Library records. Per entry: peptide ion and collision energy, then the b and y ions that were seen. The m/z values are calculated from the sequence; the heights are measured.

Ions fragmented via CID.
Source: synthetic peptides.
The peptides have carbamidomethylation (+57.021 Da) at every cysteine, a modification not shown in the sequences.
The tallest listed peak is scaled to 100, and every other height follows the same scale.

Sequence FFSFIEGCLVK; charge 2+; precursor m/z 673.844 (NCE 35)
246.181=3 y2;
295.144=21 b2;
359.265=3 y3;
382.176=12 b3;
483.260=6 y8(2+);
519.296=9 y4;
526.776=4 y9(2+);
529.245=6 b4;
576.317=48 y5;
600.310=4 y10(2+);
642.329=23 b5;
705.360=61 y6;
771.371=19 b6;
818.444=43 y7;
828.393=4 b7;
965.512=27 y8;
988.423=4 b8;
1052.544=100 y9;
1101.507=7 b9;
1199.613=4 y10;
1200.576=31 b10

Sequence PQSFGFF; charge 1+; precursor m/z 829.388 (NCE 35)
313.151=22 b3;
370.176=4 y3;
460.219=14 b4;
517.245=11 y4;
604.277=19 y5;
664.309=100 b6;
732.335=6 y6

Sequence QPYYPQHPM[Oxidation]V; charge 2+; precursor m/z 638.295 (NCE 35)
362.174=8 y3;
444.208=7 y7(2+);
499.233=6 y4;
525.739=12 y8(2+);
574.266=1 y9(2+);
579.755=1 b9(2+);
627.292=1 y5;
724.345=100 y6;
887.408=6 y7;
1050.471=3 y8

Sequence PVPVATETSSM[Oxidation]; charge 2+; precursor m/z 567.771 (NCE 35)
166.053=31 y1;
197.128=15 b2;
253.085=38 y2;
294.181=12 b3;
340.117=46 y3;
393.250=65 b4;
441.165=100 y4;
464.287=58 b5;
671.255=58 y6;
694.377=92 b7;
742.292=73 y7;
795.425=35 b8;
841.361=4 y8;
882.457=23 b9;
938.414=23 y9;
969.489=81 b10;
1037.482=8 y10

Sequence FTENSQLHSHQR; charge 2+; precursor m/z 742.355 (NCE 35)
303.178=12 y2;
440.236=27 y3;
492.209=4 b4;
496.755=6 y8(2+);
527.268=96 y4;
553.776=38 y9(2+);
579.241=4 b5;
618.297=38 y10(2+);
655.300=8 b11(2+);
664.327=100 y5;
668.821=12 y11(2+);
707.299=8 b6;
777.411=46 y6;
820.384=6 b7;
905.470=19 y7;
957.442=48 b8;
992.502=23 y8;
1044.474=23 b9;
1106.545=8 y9;
1181.533=17 b10;
1235.588=6 y10;
1309.592=15 b11

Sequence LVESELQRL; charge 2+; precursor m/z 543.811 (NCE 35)
213.160=22 b2;
265.176=1 y4(2+);
288.203=22 y2;
329.698=2 y5(2+);
342.202=11 b3;
416.262=22 y3;
429.234=11 b4;
437.735=12 y7(2+);
478.264=100 b8(2+);
487.269=8 y8(2+);
529.346=35 y4;
558.277=7 b5;
658.388=5 y5;
671.361=14 b6;
745.420=26 y6;
799.420=11 b7;
874.463=59 y7;
955.521=8 b8;
973.531=4 y8

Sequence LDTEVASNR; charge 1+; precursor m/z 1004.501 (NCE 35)
447.231=1 y4;
546.299=12 y5;
776.390=100 y7;
891.417=1 y8

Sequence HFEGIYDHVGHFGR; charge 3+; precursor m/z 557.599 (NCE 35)
258.638=7 y4(2+);
285.135=26 b2;
336.682=7 y6(2+);
379.209=7 y3;
405.212=44 y7(2+);
462.725=4 y8(2+);
500.220=59 b8(2+);
516.268=19 y4;
544.257=7 y9(2+);
549.754=26 b9(2+);
573.289=85 y5;
578.265=7 b10(2+);
584.283=7 b5;
629.310=33 y11(2+);
646.794=11 b11(2+);
672.358=26 y6;
693.831=70 y12(2+);
720.328=7 b12(2+);
747.346=4 b6;
748.839=7 b13(2+);
767.365=100 y13(2+);
809.417=7 y7;
862.373=33 b7;
999.432=7 b8

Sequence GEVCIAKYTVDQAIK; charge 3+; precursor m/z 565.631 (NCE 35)
187.071=4 b2;
260.197=4 y2;
286.140=2 b3;
331.234=2 y3;
337.198=6 y6(2+);
379.697=4 b7(2+);
387.721=6 y7(2+);
446.170=4 b4;
459.293=6 y4;
461.229=12 b8(2+);
469.253=6 y8(2+);
511.752=42 b9(2+);
533.301=12 y9(2+);
559.254=100 b5;
574.320=70 y5;
618.800=12 b11(2+);
625.361=8 y11(2+);
630.292=6 b6;
673.388=50 y6;
682.829=4 b12(2+);
705.376=32 y12(2+);
718.348=26 b13(2+);
754.911=26 y13(2+);
758.387=10 b7;
774.436=42 y7;
819.432=14 y14(2+);
921.450=6 b8;
937.499=6 y8;
1022.498=4 b9

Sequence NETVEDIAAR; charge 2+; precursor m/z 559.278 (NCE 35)
175.119=17 y1;
244.093=34 b2;
246.156=13 y2;
273.156=3 y5(2+);
317.193=28 y3;
337.677=2 y6(2+);
345.140=19 b3;
387.211=16 y7(2+);
430.277=24 y4;
437.735=9 y8(2+);
444.209=32 b4;
502.256=24 y9(2+);
545.304=23 y5;
573.251=9 b5;
674.347=90 y6;
688.278=9 b6;
773.415=57 y7;
801.362=22 b7;
872.400=11 b8;
874.463=100 y8;
943.437=12 b9;
1003.505=1 y9

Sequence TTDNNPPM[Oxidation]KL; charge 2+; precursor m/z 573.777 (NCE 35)
203.103=7 b2;
260.197=13 y2;
318.130=3 b3;
407.232=3 y3;
415.215=2 y7(2+);
432.173=7 b4;
472.729=6 y8(2+);
504.285=18 y4;
508.229=8 b9(2+);
523.253=10 y9(2+);
546.215=59 b5;
601.338=100 y5;
643.268=7 b6;
715.381=10 y6;
829.424=10 y7;
887.356=12 b8;
944.451=38 y8;
1015.451=1 b9

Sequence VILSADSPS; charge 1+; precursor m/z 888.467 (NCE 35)
326.244=3 b3;
413.276=3 b4;
476.199=2 y5;
484.313=8 b5;
563.231=18 y6;
599.340=19 b6;
676.315=12 y7;
686.372=100 b7;
783.425=8 b8